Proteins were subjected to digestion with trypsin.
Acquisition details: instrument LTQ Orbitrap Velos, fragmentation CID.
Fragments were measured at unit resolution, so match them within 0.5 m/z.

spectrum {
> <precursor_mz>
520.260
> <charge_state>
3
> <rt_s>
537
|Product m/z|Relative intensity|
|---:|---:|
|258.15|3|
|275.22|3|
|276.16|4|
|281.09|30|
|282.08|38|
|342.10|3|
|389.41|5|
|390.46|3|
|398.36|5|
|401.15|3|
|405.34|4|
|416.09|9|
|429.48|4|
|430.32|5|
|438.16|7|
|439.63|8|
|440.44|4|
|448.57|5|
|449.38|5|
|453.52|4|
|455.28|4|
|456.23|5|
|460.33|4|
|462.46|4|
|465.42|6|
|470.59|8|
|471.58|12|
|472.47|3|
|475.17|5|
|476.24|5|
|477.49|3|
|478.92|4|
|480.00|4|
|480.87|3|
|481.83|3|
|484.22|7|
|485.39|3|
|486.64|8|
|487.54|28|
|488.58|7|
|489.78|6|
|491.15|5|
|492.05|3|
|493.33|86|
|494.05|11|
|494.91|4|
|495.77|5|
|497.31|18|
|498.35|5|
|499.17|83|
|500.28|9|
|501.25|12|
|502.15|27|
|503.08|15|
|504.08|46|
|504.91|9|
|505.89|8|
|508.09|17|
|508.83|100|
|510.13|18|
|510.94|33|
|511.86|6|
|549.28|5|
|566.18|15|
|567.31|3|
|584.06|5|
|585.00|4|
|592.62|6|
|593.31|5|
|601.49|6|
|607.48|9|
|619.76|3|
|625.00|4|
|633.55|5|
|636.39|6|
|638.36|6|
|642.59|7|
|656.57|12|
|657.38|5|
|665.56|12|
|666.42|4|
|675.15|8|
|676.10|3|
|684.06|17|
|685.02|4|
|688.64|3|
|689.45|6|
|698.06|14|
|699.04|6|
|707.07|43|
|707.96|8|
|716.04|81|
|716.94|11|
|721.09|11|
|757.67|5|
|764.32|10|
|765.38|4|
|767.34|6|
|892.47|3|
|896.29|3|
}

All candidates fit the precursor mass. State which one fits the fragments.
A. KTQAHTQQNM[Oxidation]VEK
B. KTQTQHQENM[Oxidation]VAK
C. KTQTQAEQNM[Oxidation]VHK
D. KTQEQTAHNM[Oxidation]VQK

Selected: A, KTQAHTQQNM[Oxidation]VEK.

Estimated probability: 0.99
Annotation: y2 276.16, y8^2 497.31, b5 or y9^2 566.18, y5 636.39, y11^2 665.56, b12-H2O^2 698.06, b12^2 707.07, y12^2 716.04, y6 764.32, y6+i 765.38, y7 892.47